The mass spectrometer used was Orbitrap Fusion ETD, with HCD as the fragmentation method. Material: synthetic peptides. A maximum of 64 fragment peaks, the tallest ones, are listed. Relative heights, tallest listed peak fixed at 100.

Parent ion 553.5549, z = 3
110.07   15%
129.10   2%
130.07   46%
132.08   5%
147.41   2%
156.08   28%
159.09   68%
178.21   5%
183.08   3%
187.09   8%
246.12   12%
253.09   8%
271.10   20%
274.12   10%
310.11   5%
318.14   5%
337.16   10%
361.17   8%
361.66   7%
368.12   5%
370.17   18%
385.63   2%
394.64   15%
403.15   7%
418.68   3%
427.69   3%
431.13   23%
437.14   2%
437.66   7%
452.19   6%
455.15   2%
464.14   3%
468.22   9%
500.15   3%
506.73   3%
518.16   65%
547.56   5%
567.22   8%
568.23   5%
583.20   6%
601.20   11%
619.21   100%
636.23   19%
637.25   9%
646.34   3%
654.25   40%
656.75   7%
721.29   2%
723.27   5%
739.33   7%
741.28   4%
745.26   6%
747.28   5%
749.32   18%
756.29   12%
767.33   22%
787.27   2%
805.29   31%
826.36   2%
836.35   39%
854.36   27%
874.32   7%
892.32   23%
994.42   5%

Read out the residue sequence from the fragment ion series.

Taking the precursor at m/z 553.5549 with its charge of 3+, we get a neutral mass of 1657.643 Da.

y fragments, read from the C-terminus, starting with one water and one proton (19.018):
y1 156.08: +137.06 = H
y2 271.10: +115.02 = D
y3 431.13: +160.03 = C(+57.02)
y4 518.16: +87.03 = S
y5 619.21: +101.05 = T
y6 805.29: +186.08 = W
y7 892.32: +87.03 = S
Remainder from the last y ion to MH+: 766.33 = a gap, left open

The b ladder begins at 1.007 (a proton) and is read from the N-terminus:
b ion 337.16: +336.15 = a gap, left open
b ion 452.19: +115.03 = D
b ion 567.22: +115.03 = D
b ion 654.25: +87.03 = S
b ion 767.33: +113.08 = L/I
b ion 854.36: +87.03 = S

Partial sequence: (336.15 Da)DDSLSWTSC[+57.0215]DH. Each L may be isoleucine.

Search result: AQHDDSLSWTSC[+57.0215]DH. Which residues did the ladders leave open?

AQH accounts for the 336.15 gap (calc. 336.155).
Its calculated mass is 1657.643 Da, and the precursor gives 1657.643.

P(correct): 0.99
Ion assignments:
- y5, 619.21
- imm W, 159.09
- y4, 518.16
- b6, 654.25
- b8-H2O, 836.35
- y6, 805.29
- y1, 156.08
- b8, 854.36
- y7, 892.32
- y3, 431.13
- b7, 767.33
- y2, 271.10
- b6-H2O, 636.23
- b7-H2O, 749.32
- imm H, 110.07
- int. SW-CO, 246.12
- y5-H2O, 601.20
- int. SW, 274.12
- b3, 337.16
- y2-H2O, 253.09
- b5, 567.22
- a7, 739.33
- y7-H2O(2+), 437.66
- y7-H2O, 874.32
- y6(2+), 403.15
- b4, 452.19
- int. HDD, 368.12
- y5(2+), 310.11
- parent-H2O(3+), 547.56
- b2-NH3, 183.08
- b8(2+), 427.69
- y4-H2O, 500.15
- int. TSC[+57.0215]D, 464.14
- b8-H2O(2+), 418.68
- y6-H2O, 787.27
- a8, 826.36
- int. HDDS, 455.15